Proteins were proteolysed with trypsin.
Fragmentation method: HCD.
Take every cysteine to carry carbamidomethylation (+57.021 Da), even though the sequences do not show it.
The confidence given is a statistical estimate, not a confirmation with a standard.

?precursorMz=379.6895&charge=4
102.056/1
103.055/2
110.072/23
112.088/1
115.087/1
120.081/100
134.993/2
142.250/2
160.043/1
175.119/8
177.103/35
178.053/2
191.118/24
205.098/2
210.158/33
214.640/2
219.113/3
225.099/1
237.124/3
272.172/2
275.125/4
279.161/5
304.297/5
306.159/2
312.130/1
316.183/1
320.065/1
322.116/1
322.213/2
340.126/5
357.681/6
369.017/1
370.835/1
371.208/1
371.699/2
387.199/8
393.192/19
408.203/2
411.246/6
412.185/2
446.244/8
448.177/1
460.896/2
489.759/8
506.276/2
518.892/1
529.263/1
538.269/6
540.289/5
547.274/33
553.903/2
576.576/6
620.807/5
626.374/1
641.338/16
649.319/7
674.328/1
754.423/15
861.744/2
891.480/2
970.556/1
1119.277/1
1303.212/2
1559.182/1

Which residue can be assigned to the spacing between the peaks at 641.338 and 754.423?
A gap of 113.085 fits leucine or isoleucine (L/I), residue mass 113.084.

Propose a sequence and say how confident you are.
* AFGFN[+0.9840]SHLTEHVR: 0.99

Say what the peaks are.
175.12 is y(1) +R, 411.25 is y(3) +HV, 540.29 is y(4) +E, 641.34 is y(5) +T, 754.42 is y(6) +L, 891.48 is y(7) +H, 446.24 is y(7)²⁺, 489.76 is y(8)²⁺ +S, 547.27 is y(9)²⁺ +N[+0.9840], 620.81 is y(10)²⁺ +F, 649.32 is y(11)²⁺ +G, 219.11 is b(2) +AF, 538.27 is y(9)-H2O²⁺, 191.12 is a(2), 177.10 is int. FG-CO, 205.10 is int. FG, 225.10 is int. SH, 322.12 is int. N[+0.9840]SH-H2O, 340.13 is int. N[+0.9840]SH, 102.06 is E immonium, 110.07 is H immonium, 112.09 is R-NH3 immonium, 120.08 is F immonium

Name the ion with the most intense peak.
Ion F immonium is the peak at m/z 120.081: the immonium ion of phenylalanine.

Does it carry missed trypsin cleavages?
Zero missed sites.